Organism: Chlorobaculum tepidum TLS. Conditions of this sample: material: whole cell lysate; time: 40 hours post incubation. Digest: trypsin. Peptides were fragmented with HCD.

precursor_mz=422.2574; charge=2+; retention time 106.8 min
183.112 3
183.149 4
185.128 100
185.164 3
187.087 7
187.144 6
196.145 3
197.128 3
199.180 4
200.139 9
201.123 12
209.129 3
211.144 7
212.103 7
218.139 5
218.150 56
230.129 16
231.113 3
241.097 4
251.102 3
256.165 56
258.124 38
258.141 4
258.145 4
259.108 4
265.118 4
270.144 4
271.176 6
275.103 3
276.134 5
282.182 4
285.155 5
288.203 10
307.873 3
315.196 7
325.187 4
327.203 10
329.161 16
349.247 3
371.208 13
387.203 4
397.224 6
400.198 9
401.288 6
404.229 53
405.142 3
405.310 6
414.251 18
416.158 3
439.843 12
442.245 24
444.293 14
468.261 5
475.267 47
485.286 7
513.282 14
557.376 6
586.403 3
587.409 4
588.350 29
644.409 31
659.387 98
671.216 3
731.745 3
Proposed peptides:
- AIALAWAK (prob. 0.99)
PTMs: none
Elemental formula: C41H66N10O9
Explained intensity: 66%
Bonds covered: 5 of 7
Protein match: Ketol-acid reductoisomerase (NADP(+)) (ilvC, Q8KER7)
Residues: 162-169
Organism: Chlorobaculum tepidum
Peak assignments: 218.150 -> y2, 404.229 -> y3, 475.267 -> y4, 588.350 -> y5, 659.387 -> y6, 185.128 -> b2, 256.165 -> b3, 200.139 -> y2-H2O, 201.123 -> y2-NH3, 387.203 -> y3-NH3, 230.129 -> AW-CO internal, 258.124 -> AW internal, 329.161 -> AWA internal, 371.208 -> LAW internal, 442.245 -> ALAW internal